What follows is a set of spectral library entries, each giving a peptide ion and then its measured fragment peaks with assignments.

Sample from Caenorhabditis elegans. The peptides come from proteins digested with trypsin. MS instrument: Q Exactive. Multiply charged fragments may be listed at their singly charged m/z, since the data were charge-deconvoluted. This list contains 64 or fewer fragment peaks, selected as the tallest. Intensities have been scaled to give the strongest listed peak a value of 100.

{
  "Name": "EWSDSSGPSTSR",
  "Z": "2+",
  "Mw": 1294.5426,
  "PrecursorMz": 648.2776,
  "ms2": [[147.113, 24], [157.061, 17], [159.093, 9, "Imm-W"], [161.739, 9], [175.119, 17, "y1"], [178.145, 9], [270.124, 13], [288.134, 25, "a2"], [298.119, 43, "b2-H2O"], [329.627, 11], [361.802, 9], [515.784, 12], [534.234, 31], [547.284, 46, "y5"], [588.208, 19], [603.086, 16], [604.301, 29, "y6"], [634.523, 11], [691.333, 32, "y7"], [719.329, 10], [728.271, 12], [778.367, 86, "y8"], [804.389, 13], [893.400, 26, "y9"], [980.440, 100, "y10"], [981.431, 32], [992.723, 11]]
}
Assignment confidence: 0.99

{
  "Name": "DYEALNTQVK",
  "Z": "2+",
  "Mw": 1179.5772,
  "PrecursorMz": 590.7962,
  "ms2": [[147.112, 6, "y1"], [149.220, 2], [158.868, 3], [159.064, 3], [173.128, 19], [187.085, 4], [196.398, 3], [201.123, 16], [215.138, 15], [216.139, 6], [219.321, 3], [229.118, 9], [243.133, 4], [251.102, 100, "a2"], [279.096, 26, "b2"], [306.193, 3], [308.160, 4], [322.151, 3], [322.895, 3], [408.139, 6, "b3"], [475.283, 6, "y4"], [517.284, 4], [558.196, 3], [566.268, 3], [572.303, 5, "y5-NH3"], [580.303, 3], [651.317, 5], [702.415, 17, "y6"], [722.354, 4], [773.457, 14, "y7"], [832.443, 5], [871.493, 4], [902.494, 14, "y8"], [979.471, 10], [992.408, 3]]
}
Assignment confidence: 0.99

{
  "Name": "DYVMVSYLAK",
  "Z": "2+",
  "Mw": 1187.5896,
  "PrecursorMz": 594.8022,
  "ms2": [[147.113, 5, "y1"], [152.056, 28], [159.092, 2], [167.056, 4], [173.128, 3], [175.119, 4], [199.509, 2], [201.123, 2, "y2-NH3"], [203.121, 2], [218.149, 3, "y2"], [221.084, 8], [222.084, 2], [223.083, 2], [223.108, 9], [231.115, 5], [239.095, 18], [251.102, 69, "a2"], [268.978, 2], [279.097, 30, "b2"], [285.007, 63], [299.059, 31], [324.193, 2], [330.186, 2, "internal-VMV"], [331.234, 2, "y3"], [350.171, 3, "a3"], [355.070, 49], [356.068, 100], [378.165, 7, "b3"], [378.212, 2], [416.211, 2], [418.992, 2], [420.992, 2], [423.198, 2], [476.225, 2], [508.786, 2], [575.296, 2], [581.333, 3, "y5"], [676.344, 4], [680.396, 11, "y6"], [685.316, 2], [811.441, 26, "y7"], [910.504, 8, "y8"], [934.465, 2], [948.185, 2], [992.385, 2], [1146.831, 2]]
}
Assignment confidence: 0.99

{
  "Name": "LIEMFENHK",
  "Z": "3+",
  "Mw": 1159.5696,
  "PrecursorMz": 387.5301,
  "ms2": [[149.045, 28], [152.057, 31], [155.117, 9], [159.091, 10], [161.968, 9], [167.055, 86], [167.081, 71], [175.119, 43], [185.092, 43], [199.180, 93, "a2"], [215.139, 51], [227.040, 15], [227.175, 18, "b2"], [233.095, 31], [234.585, 16], [243.133, 59], [248.632, 9], [249.041, 13], [266.161, 10, "y2-H2O"], [284.171, 21, "y2"], [285.010, 10], [286.152, 10], [299.062, 67], [301.129, 89], [322.186, 12], [324.898, 10], [337.664, 16, "y5²⁺"], [341.140, 15], [355.070, 87], [356.217, 11, "b3"], [366.176, 13], [398.213, 22, "y3"], [414.214, 11], [441.173, 12], [442.259, 9], [457.581, 9], [479.254, 8], [496.070, 9], [496.266, 9], [509.245, 14, "y4-H2O"], [516.153, 18], [527.254, 14, "y4"], [529.241, 100], [674.321, 70, "y5"], [805.355, 49, "y6"], [821.675, 9], [994.131, 20]]
}
Assignment confidence: 0.99

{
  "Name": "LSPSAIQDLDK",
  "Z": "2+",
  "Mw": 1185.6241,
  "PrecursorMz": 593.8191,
  "ms2": [[143.118, 9], [147.112, 5, "y1"], [149.045, 1], [152.057, 10], [157.097, 4], [159.092, 1], [167.055, 3], [171.113, 4], [173.128, 5, "a2"], [181.097, 2], [185.092, 4], [185.165, 1], [197.129, 1], [201.123, 2, "b2"], [221.084, 6], [239.095, 18], [240.095, 2], [242.149, 7], [268.979, 3], [285.009, 36], [294.182, 3], [299.061, 22], [344.979, 2], [355.069, 100], [373.080, 1], [415.037, 3], [418.995, 9], [432.258, 1], [618.312, 2, "y5"], [634.988, 2], [719.371, 4], [723.391, 4], [724.394, 4], [731.389, 3, "y6"], [802.431, 6, "y7"], [832.456, 4], [833.433, 3], [835.422, 1], [889.463, 11, "y8"], [945.533, 2], [986.514, 33, "y9"], [992.827, 1], [1015.518, 5]]
}
Assignment confidence: 0.99

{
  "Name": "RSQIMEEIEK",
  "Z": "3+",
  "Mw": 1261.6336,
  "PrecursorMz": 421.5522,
  "ms2": [[143.081, 10], [147.112, 45, "y1"], [152.057, 18], [155.117, 7], [157.097, 5], [169.134, 5], [171.076, 15], [175.118, 19], [179.128, 4], [183.113, 7], [183.149, 7], [185.165, 13], [186.603, 5, "b3²⁺"], [189.087, 14], [197.129, 20], [200.139, 7], [211.143, 4], [215.139, 51], [220.634, 4], [240.134, 13], [243.134, 38], [244.140, 13, "b2"], [248.160, 5], [258.145, 21, "y2-H2O"], [259.092, 14], [261.089, 13], [261.166, 6], [276.154, 21, "y2"], [311.208, 17], [344.202, 11, "a3"], [357.251, 4], [372.199, 100, "b3"], [388.683, 10], [389.241, 17, "y3"], [390.132, 4, "internal-MEE"], [412.695, 4], [457.287, 53, "a4"], [466.724, 5], [472.287, 60], [485.281, 78, "b4"], [503.290, 31], [518.281, 11, "y4"], [567.288, 19], [583.319, 5], [588.323, 4, "a5"], [601.331, 43], [602.363, 5], [616.325, 4, "b5"], [629.315, 13, "y5-H2O"], [639.295, 4], [647.326, 39, "y5"], [684.443, 16], [694.364, 11], [712.355, 5], [713.393, 6], [730.366, 24], [778.363, 22, "y6"], [806.370, 4], [833.375, 23], [841.494, 10], [852.380, 9], [862.404, 6], [961.471, 8], [1074.563, 9]]
}
Assignment confidence: 0.99